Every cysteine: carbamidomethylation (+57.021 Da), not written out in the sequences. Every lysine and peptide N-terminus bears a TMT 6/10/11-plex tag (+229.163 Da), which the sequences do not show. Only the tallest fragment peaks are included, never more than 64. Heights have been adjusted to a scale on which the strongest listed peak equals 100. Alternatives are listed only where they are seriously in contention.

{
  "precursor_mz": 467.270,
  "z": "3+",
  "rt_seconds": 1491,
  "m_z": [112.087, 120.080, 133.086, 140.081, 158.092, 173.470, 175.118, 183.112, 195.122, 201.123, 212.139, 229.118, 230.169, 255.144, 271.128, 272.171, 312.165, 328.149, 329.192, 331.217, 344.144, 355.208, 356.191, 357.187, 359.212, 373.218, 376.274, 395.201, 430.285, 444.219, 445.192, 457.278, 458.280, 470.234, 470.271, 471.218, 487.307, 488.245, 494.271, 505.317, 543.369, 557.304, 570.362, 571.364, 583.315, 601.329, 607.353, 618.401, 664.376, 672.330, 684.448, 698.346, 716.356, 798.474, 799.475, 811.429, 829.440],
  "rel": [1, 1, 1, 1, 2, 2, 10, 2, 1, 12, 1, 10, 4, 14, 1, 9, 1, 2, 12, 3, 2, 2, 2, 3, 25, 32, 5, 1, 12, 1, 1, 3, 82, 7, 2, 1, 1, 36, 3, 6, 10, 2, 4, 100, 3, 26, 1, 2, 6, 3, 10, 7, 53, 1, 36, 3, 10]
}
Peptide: EVIIDLDTPR - 0.99
Formula: C59[13C]4H107N14[15N]O20; Explained intensity: 89%; Cleavages seen: 9 of 9; Protein match: Glutathione S-transferase-like protein (CTHT_0011210, G0S0T9); Position in protein: 35-44; Organism: Chaetomium thermophilum; Neutral mass: 1398.788 Da; Order not fixed by the main ion series: none
Peak identities:
- b3, 571.364
- b2, 458.280
- y6, 716.356
- y4, 488.245
- b5, 799.475
- y3, 373.218
- y5, 601.329
- b1, 359.212
- y2-17, 255.144
- a2, 430.285
- int. ID-28, 201.123
- int. ID, 229.118
- b4, 684.448
- y1, 175.118
- a3, 543.369
- y7, 829.440
- y2, 272.171
- y6-18, 698.346
- y4-18, 470.234
- tag ion, 230.169
- a1, 331.217
- y7-18, 811.429
- y5-18, 583.315
- int. DLD, 344.144
- y3-17, 356.191
- y3-18, 355.208
- y1-17, 158.092
- y4-17, 471.218
- int. DLDT, 445.192
- imm. R-17, 112.087

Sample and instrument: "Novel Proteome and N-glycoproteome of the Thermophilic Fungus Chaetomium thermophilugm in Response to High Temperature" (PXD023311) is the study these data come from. Species sampled: Thermochaetoides thermophila. Experimental condition: strain: CGMCC 3.17990; material: mycelium; medium: CCM medium; time: 3 days growth; temperature: 30, 50 and 55 °C mixed in one TMT set; fraction: 8. Digestion enzyme: trypsin. Recorded with HCD fragmentation (instrument: Q Exactive Plus).